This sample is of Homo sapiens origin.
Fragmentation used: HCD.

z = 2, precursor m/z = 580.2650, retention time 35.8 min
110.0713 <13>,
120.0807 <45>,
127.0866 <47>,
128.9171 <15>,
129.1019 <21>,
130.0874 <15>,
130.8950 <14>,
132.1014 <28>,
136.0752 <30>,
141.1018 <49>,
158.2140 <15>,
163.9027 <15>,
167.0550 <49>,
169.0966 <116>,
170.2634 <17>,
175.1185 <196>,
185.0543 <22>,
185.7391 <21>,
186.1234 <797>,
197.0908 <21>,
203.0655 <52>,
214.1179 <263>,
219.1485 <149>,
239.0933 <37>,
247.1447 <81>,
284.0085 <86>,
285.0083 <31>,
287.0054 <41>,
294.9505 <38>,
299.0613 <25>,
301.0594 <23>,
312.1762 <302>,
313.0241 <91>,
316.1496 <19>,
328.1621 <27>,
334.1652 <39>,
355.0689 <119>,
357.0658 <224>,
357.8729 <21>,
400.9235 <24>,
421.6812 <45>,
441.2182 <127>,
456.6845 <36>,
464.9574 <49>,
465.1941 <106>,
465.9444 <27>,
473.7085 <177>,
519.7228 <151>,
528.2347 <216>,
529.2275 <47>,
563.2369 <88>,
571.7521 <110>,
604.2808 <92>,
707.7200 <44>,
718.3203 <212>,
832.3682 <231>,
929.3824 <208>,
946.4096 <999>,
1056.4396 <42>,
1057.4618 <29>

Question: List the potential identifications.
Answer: NVNNNYEHR
Estimated confidence: near certain
Runners-up: none found

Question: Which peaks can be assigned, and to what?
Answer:
110.07: immonium H
136.08: immonium Y
175.12: y1
186.12: a2
197.09: b2-NH3
214.12: b2
312.18: y2
328.16: b3
441.22: y3
465.19: y7-NH3++
473.71: y7++
571.75: precursor-NH3++
604.28: y4
718.32: y5
832.37: y6
929.38: y7-NH3
946.41: y7

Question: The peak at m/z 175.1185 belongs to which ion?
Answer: m/z 175.1185 corresponds to y1, i.e. the last residue (R), charge 1+.

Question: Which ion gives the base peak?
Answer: The peak at m/z 946.4096 comes from y7, that is, the last 7 residues (NNNYEHR), charge 1+.

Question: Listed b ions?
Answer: b2 and b3.